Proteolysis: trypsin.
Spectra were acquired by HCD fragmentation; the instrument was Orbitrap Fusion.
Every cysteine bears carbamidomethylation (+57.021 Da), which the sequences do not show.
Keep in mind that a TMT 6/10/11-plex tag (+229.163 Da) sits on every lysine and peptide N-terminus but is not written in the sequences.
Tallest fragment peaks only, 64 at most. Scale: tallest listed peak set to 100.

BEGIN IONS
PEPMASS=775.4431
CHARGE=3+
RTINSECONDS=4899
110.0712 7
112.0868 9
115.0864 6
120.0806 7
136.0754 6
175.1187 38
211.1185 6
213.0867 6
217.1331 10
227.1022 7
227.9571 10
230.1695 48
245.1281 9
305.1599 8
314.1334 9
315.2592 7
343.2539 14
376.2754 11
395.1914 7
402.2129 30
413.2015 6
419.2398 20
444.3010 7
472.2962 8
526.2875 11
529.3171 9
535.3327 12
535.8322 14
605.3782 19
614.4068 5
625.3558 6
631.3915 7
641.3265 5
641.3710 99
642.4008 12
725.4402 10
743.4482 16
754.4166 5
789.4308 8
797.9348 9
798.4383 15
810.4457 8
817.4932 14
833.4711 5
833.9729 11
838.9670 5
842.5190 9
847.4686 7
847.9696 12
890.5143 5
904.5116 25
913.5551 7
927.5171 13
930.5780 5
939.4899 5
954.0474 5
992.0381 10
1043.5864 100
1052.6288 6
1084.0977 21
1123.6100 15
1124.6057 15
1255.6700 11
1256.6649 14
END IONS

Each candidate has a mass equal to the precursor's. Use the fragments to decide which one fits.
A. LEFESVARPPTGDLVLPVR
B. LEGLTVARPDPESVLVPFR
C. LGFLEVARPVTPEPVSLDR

B
How many b and y ions does each candidate match? 3 for A, 18 for B and 2 for C.

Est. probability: 99%
Identified fragments: 112.0868 -> Imm-R-NH3 | 120.0806 -> Imm-F | 175.1187 -> y1 | 213.0867 -> PD internal | 217.1331 -> PF-CO internal | 227.1022 -> PE internal | 230.1695 -> tag ion | 245.1281 -> PF internal | 305.1599 -> y2-NH3 | 314.1334 -> PES internal | 315.2592 -> a1 | 343.2539 -> b1 | 402.2129 -> y3-NH3 | 413.2015 -> PESV internal | 419.2398 -> y3 | 444.3010 -> a2 | 472.2962 -> b2 | 526.2875 -> PESVL internal | 529.3171 -> b3 | 535.3327 -> b8²⁺ | 535.8322 -> b8²⁺+i | 614.4068 -> a4 | 625.3558 -> PESVLV internal | 631.3915 -> y5 | 641.3710 -> b10²⁺ | 642.4008 -> b4 | 725.4402 -> b5-H2O | 743.4482 -> b5 | 754.4166 -> b12²⁺ | 797.9348 -> b13²⁺ | 798.4383 -> b13²⁺+i | 817.4932 -> y7 | 842.5190 -> b6 | 847.4686 -> b14²⁺ | 847.9696 -> b14²⁺+i | 913.5551 -> b7 | 1043.5864 -> y9 | 1052.6288 -> b8-NH3 | 1255.6700 -> y11 | 1256.6649 -> y11+i